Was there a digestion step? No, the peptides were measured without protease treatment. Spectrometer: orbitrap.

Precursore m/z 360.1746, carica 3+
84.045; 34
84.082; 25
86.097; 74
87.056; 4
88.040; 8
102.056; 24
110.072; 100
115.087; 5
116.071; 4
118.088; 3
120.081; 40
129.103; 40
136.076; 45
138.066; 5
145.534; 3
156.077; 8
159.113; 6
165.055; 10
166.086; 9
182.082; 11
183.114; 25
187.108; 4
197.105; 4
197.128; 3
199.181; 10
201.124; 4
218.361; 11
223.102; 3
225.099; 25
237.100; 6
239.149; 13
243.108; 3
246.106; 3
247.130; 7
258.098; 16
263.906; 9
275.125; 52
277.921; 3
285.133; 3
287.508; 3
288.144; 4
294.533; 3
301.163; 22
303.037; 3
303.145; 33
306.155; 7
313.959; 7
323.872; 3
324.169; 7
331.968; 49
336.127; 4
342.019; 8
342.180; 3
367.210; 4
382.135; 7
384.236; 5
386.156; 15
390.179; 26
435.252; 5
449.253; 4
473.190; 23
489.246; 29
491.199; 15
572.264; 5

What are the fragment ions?
m/z 84.045: imm. E-H2O
m/z 102.056: imm. E
m/z 110.072: imm. H
m/z 120.081: imm. F
m/z 138.066: b2++
m/z 166.086: y1
m/z 237.100: b4-H2O++
m/z 246.106: b4++
m/z 247.130: a2
m/z 275.125: b2
m/z 285.133: y2-H2O
m/z 303.145: y2
m/z 306.155: int VSH-H2O
m/z 324.169: int VSH
m/z 386.156: b3-H2O
m/z 390.179: y3
m/z 473.190: b4-H2O
m/z 489.246: y4
m/z 491.199: b4
m/z 572.264: b5-H2O

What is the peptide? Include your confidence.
{"HHESVVSHF": "99%"}

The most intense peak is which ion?
The peak at m/z 110.072 belongs to imm. H, i.e. the immonium ion of histidine.

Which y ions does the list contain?
y1, y2, y3 and y4.